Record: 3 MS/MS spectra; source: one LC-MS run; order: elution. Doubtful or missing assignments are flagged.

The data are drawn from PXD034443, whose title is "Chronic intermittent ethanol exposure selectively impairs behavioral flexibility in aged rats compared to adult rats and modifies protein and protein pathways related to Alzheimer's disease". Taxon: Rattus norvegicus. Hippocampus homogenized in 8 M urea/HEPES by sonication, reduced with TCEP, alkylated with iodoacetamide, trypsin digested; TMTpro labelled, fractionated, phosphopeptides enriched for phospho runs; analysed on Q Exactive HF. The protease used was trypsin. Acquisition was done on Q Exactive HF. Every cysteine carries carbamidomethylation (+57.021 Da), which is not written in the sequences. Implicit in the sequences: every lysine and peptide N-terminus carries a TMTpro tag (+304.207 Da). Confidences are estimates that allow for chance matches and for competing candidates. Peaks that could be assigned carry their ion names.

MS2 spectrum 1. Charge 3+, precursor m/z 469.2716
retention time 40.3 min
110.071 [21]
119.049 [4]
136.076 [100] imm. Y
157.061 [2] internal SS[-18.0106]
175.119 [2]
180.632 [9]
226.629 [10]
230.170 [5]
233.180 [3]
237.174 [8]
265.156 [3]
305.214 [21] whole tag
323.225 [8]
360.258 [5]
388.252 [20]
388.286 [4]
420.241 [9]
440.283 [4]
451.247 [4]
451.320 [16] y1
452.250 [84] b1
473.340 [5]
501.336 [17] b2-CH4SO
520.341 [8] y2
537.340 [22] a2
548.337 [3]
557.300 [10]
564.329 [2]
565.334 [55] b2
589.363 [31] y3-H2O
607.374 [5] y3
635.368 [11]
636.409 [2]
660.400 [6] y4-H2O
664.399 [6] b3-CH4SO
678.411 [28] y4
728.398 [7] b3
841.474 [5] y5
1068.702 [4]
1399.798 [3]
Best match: M[+15.9949]IYASS[-18.0106]K (prob. 80%); alternatively M[+15.9949]IYAS[-18.0106]SK (prob. 10%)
Same sequence; the site is what is uncertain.

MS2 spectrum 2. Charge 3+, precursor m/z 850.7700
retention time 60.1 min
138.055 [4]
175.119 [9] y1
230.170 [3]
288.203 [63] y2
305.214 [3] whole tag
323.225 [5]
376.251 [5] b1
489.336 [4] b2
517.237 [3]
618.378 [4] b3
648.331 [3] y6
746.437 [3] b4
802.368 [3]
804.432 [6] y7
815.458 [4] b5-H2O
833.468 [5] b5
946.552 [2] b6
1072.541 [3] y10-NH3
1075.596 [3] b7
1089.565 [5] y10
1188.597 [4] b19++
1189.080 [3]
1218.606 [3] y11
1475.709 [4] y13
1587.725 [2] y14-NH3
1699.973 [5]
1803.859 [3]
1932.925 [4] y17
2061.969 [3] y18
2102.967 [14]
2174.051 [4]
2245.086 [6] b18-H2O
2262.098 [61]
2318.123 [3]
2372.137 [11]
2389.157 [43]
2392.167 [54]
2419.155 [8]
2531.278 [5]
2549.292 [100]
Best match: AIEQSIEQEEGLN[+0.9840]RSSADLR (prob. 98%)

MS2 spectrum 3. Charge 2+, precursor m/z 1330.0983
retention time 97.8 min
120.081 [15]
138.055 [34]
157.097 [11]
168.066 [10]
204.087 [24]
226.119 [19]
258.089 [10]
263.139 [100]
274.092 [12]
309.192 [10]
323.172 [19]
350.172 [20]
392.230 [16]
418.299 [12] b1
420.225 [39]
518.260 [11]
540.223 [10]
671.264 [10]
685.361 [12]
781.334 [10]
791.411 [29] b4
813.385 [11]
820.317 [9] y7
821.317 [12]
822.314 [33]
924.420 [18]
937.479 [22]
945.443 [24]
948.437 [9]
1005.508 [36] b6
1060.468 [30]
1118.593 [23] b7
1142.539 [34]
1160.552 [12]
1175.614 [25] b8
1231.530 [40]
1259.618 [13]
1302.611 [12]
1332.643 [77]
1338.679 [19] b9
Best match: LEEDVDLGYVEDGTPCGPQMM (prob. 90%)